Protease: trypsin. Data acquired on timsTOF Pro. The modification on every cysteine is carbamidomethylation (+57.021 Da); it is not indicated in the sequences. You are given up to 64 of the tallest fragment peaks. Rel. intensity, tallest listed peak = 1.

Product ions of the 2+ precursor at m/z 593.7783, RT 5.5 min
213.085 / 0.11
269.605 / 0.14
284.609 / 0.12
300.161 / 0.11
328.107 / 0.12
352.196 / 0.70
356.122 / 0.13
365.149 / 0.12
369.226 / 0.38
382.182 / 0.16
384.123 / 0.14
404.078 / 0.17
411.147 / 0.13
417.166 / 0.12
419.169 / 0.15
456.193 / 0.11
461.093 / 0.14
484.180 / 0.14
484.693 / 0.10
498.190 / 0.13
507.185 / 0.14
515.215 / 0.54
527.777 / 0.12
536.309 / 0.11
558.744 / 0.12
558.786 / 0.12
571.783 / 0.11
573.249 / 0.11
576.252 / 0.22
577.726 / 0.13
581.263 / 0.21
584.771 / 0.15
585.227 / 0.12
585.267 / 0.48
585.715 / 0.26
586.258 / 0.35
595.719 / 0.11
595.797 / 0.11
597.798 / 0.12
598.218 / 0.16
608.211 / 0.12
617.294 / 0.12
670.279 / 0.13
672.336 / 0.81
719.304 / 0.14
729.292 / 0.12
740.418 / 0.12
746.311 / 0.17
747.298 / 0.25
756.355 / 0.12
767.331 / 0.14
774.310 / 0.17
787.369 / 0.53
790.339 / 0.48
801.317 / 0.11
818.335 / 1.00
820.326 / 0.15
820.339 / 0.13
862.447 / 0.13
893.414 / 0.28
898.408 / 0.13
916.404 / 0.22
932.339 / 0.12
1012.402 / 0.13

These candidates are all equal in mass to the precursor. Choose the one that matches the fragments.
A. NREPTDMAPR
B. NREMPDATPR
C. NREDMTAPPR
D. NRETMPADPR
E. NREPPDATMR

C
The number of matched b and y ions is 2 for A, 2 for B, 6 for C, 2 for D and 2 for E.

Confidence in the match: secure, 99%
Peak annotations: 369.226 -> y3; 672.336 -> y6; 787.369 -> y7; 916.404 -> y8; 515.215 -> b4; 747.298 -> b6; 818.335 -> b7; 352.196 -> y3-NH3; 898.408 -> y8-H2O; 382.182 -> b3-H2O; 498.190 -> b4-NH3; 729.292 -> b6-H2O; 365.149 -> b6-H2O++; 801.317 -> b7-NH3; 719.304 -> a6; 790.339 -> a7; 584.771 -> p-H2O++; 585.267 -> p-NH3++